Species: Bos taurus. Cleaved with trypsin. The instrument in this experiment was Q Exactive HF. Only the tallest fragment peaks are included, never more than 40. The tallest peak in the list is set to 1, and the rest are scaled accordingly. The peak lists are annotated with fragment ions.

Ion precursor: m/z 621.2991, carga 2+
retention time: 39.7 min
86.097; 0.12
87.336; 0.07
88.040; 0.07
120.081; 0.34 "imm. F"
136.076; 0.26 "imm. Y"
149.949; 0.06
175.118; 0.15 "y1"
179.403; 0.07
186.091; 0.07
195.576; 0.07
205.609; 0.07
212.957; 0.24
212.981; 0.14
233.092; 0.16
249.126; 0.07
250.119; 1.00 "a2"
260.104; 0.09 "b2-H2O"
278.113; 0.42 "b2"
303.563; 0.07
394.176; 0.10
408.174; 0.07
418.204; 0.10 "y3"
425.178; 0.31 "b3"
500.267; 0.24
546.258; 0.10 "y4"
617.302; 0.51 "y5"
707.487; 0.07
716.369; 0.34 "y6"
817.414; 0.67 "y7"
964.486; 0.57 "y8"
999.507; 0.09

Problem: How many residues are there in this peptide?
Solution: Number of residues: 10.

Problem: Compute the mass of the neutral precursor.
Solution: With 1.00728 as the proton mass, (m/z − 1.00728) × 2 = 1240.584 Da.

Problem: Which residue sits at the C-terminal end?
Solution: Arginine (R).

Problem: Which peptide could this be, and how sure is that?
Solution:
#1 NYFTVAQNER, 99%

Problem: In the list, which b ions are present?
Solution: b2 and b3.

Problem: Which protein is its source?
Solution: Sulfotransferase (LOC100300896, A0A3Q1MP36), residues 244 to 253.